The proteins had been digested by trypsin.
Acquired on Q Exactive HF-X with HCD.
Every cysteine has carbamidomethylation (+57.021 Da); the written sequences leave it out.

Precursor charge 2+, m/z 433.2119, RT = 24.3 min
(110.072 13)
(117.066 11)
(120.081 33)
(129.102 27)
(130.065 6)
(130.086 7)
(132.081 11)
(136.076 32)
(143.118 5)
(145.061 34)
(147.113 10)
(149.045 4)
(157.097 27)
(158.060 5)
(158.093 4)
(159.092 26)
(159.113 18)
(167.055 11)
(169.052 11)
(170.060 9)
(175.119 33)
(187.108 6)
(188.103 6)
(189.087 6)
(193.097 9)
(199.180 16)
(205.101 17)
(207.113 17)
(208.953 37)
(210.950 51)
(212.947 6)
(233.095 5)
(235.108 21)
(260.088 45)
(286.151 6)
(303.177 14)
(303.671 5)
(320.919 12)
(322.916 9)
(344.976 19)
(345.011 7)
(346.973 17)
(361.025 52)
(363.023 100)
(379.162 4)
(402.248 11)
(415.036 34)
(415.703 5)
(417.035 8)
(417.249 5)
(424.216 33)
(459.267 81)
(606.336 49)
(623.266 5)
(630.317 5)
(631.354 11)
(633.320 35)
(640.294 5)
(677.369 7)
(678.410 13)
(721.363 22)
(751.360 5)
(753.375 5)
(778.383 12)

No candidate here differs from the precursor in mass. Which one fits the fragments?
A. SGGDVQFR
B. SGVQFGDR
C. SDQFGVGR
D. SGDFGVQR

D, i.e. SGDFGVQR. Matched b and y ions per candidate: 4 for A, 4 for B, 2 for C and 10 for D.

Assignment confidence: confident
Fragment matches: {"y1": 175.119, "y2": 303.177, "y3": 402.248, "y4": 459.267, "y5": 606.336, "y5 2+": 303.671, "y6": 721.363, "y7": 778.383, "b2": 145.061, "b3": 260.088, "y1-NH3": 158.093, "y2-NH3": 286.151, "a2": 117.066, "imm F": 120.081}